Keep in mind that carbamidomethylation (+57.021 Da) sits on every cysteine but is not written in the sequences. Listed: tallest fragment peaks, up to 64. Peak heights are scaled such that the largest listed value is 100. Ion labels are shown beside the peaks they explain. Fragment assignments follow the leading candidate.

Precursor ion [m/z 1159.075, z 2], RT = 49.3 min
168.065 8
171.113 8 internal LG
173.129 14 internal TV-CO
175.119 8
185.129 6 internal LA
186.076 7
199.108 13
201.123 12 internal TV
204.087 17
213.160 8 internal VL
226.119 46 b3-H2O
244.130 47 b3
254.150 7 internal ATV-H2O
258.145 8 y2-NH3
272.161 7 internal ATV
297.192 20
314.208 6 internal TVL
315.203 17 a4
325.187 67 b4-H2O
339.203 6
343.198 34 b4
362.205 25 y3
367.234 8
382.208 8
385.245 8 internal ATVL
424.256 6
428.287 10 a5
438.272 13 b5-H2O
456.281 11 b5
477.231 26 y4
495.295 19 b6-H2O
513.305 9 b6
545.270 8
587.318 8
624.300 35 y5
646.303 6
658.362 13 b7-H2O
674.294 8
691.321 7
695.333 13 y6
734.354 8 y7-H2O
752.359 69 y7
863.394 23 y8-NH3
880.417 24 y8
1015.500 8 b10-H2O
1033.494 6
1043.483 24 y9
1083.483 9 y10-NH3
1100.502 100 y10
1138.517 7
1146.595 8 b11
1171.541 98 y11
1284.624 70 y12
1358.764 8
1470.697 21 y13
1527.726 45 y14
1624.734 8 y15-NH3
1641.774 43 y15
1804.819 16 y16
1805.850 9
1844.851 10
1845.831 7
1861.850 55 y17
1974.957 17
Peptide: AATVLGYNGWLAGYQGAFDSQK
Estimated confidence: high, 99%
Modified residues: none; Elemental formula: C106H153N27O32; Cleavages seen: 17 of 21; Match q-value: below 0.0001; Protein: Mitochondrial voltage-dependent anion channel (VDAC, M1PVC8); Neutral mass: 2316.135 Da; Order taken from the database: A1-T3, S20-K22

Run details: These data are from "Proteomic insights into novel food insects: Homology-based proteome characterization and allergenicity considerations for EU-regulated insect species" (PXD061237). The sample: material: dried whole insect powder. The proteins were cleaved with trypsin. The instrument in this experiment was Q Exactive HF.